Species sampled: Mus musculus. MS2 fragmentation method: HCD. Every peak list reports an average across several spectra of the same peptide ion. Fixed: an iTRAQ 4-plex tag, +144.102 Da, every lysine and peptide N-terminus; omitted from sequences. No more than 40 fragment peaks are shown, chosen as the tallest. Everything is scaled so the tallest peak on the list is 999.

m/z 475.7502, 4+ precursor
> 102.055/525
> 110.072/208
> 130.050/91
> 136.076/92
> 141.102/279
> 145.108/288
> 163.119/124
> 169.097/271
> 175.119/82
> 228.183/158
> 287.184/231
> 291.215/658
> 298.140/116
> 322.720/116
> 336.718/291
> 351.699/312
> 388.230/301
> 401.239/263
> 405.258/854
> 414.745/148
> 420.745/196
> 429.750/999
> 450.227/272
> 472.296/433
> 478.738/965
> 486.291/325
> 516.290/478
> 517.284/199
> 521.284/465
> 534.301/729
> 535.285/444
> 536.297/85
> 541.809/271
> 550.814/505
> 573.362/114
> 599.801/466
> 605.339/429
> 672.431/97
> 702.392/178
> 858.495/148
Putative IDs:
* KSS[Phospho]VEGLEPAENK (about even, 60%)
* KS[Phospho]SVEGLEPAENK (about even, 40%)
Source protein: Signal recognition particle 14 kDa protein (Srp14, P16254)
Location: 43-55
Protein's organism: Mus musculus
Peak assignments (first sequence):
> 102.055/525 immonium E
> 110.072/208 n/a
> 130.050/91 n/a
> 136.076/92 n/a
> 141.102/279 internal-PA-28
> 145.108/288 tag ion
> 163.119/124 n/a
> 169.097/271 internal-PA
> 175.119/82 n/a
> 228.183/158 n/a
> 287.184/231 b3-98^2
> 291.215/658 y1
> 298.140/116 internal-EPA
> 322.720/116 n/a
> 336.718/291 b4-98^2
> 351.699/312 y5^2
> 388.230/301 y2-17
> 401.239/263 b5-98^2
> 405.258/854 y2
> 414.745/148 n/a
> 420.745/196 n/a
> 429.750/999 b6-98^2
> 450.227/272 b5^2
> 472.296/433 n/a
> 478.738/965 b6^2
> 486.291/325 b7-98^2
> 516.290/478 y3-18
> 517.284/199 n/a
> 521.284/465 n/a
> 534.301/729 y3
> 535.285/444 b7^2
> 536.297/85 n/a
> 541.809/271 n/a
> 550.814/505 b8-98^2
> 573.362/114 b3-98
> 599.801/466 b8^2
> 605.339/429 y4
> 672.431/97 b4-98
> 702.392/178 y5
> 858.495/148 b6-98